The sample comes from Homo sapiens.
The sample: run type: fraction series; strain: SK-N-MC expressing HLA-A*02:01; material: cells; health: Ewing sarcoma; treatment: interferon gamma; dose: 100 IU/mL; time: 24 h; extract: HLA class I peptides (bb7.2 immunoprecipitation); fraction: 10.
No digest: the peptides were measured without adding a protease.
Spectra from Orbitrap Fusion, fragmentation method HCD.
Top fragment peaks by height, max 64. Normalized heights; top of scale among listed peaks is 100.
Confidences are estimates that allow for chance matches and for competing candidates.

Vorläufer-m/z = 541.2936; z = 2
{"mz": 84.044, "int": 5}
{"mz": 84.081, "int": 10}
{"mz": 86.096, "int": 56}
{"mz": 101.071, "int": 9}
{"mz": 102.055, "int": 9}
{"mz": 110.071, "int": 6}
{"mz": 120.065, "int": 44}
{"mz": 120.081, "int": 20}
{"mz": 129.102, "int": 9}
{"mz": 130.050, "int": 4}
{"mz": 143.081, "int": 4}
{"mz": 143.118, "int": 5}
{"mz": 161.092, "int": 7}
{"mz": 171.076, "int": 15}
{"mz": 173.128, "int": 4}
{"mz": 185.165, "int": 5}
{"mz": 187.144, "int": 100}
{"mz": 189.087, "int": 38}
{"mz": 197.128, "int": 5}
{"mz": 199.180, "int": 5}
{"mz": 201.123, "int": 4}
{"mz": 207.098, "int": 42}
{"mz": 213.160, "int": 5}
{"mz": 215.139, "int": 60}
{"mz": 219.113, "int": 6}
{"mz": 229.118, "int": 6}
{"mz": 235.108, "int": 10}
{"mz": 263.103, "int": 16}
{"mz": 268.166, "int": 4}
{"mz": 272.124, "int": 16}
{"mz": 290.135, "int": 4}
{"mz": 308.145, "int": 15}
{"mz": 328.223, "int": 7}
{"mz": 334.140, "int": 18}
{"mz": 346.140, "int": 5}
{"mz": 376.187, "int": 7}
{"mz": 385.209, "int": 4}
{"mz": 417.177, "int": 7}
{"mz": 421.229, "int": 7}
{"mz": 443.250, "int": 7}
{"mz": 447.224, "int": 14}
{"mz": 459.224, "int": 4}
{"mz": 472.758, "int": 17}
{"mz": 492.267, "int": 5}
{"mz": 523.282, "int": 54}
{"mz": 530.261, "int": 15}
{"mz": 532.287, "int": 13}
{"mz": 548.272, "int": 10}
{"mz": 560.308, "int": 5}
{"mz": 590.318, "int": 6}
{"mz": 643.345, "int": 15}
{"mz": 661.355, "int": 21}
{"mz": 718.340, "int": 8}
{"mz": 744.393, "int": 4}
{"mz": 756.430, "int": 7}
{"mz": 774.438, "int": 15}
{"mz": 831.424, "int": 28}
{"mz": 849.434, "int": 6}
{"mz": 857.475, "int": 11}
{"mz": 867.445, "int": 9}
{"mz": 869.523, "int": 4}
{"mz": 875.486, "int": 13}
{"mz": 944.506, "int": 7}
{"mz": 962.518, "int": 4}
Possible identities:
1. TLIDFALTST | 0.99
Modified residues: none | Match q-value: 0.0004 | From protein: Nuclear pore complex protein Nup160 (NUP160, Q12769) | Protein positions: 395-404 | Taxon: Homo sapiens | Observed mass: 1080.573 Da | Order taken from the database: T1-L2
Peak annotations: 86.096 -> Imm-L/I | 102.055 -> y(1)-H2O | 120.065 -> y(1) | 120.081 -> Imm-F | 187.144 -> a(2) | 189.087 -> y(2)-H2O | 197.128 -> b(2)-H2O | 201.123 -> ID-CO internal | 207.098 -> y(2) | 215.139 -> b(2) | 219.113 -> FA internal | 229.118 -> ID internal | 235.108 -> DF-CO internal | 263.103 -> DF internal | 290.135 -> y(3)-H2O | 308.145 -> y(3) | 328.223 -> b(3) | 334.140 -> DFA internal | 376.187 -> IDF internal | 421.229 -> y(4) | 443.250 -> b(4) | 447.224 -> IDFA internal | 492.267 -> y(5) | 532.287 -> parent-H2O++ | 590.318 -> b(5) | 643.345 -> b(6)-H2O | 661.355 -> b(6) | 756.430 -> b(7)-H2O | 774.438 -> b(7) | 849.434 -> y(8)-H2O | 857.475 -> b(8)-H2O | 867.445 -> y(8) | 875.486 -> b(8) | 944.506 -> b(9)-H2O | 962.518 -> b(9)